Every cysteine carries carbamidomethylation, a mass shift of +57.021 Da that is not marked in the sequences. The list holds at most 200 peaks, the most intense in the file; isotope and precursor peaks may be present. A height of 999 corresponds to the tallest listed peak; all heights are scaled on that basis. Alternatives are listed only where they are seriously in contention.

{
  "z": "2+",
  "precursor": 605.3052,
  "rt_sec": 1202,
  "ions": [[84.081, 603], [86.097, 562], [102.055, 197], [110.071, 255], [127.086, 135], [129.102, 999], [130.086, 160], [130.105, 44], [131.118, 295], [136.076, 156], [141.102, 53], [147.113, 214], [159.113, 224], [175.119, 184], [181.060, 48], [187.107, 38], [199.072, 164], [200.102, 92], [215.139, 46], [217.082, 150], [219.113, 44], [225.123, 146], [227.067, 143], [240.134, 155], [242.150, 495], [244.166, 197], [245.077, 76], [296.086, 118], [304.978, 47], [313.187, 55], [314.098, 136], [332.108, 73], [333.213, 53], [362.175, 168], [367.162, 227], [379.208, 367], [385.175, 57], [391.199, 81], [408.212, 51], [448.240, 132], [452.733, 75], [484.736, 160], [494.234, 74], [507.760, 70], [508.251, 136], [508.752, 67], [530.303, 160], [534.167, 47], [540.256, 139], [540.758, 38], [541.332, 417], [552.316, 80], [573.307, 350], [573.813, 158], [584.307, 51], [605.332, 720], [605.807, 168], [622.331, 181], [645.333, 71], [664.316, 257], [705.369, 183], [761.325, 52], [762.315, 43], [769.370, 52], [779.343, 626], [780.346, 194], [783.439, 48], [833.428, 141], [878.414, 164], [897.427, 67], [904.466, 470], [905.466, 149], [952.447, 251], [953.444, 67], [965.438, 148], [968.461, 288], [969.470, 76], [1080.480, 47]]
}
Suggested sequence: LQAQM(ox)KDFGR
Confidence in the match: very strong
Could also be: none in contention
Monoisotopic mass: 1208.5972 Da
Matched intensity: 37%
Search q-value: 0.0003
From protein: Myosin motor domain-containing protein (DPMN_026642, A0A9D4RDQ0)
Precursor neutral mass: 1208.596 Da
Fragment ions:
84.08	immonium K-NH3
86.10	immonium L/I
175.12	y1
225.12	b2-NH3
242.15	b2
313.19	b3
379.21	y3
391.20	internal-KDF
452.73	y8-CH4SO(2+)
484.74	y8(2+)
494.23	y4
540.26	y9-NH3(2+)
540.76	y9-NH3(2+)+i
573.31	precursor-CH4SO(2+)
573.81	precursor-CH4SO(2+)+i
622.33	y5
705.37	y6-CH4SO
769.37	y6
833.43	y7-CH4SO
897.43	y7
904.47	y8-CH4SO
905.47	y8-CH4SO+i
968.46	y8
969.47	y8+i
Likely interfering peptide: EDSVDSEDSVK (2+, m/z 605.26): y1 147.11, b2 245.08, b3 332.11, y3 333.21, y4 448.24, y6 664.32, y7 779.34, y8 878.41, y9 965.44

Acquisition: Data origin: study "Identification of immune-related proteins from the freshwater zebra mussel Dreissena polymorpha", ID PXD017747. The sample was taken from Dreissena polymorpha. Digestion of the proteins employed trypsin. The instrument was Q Exactive HF.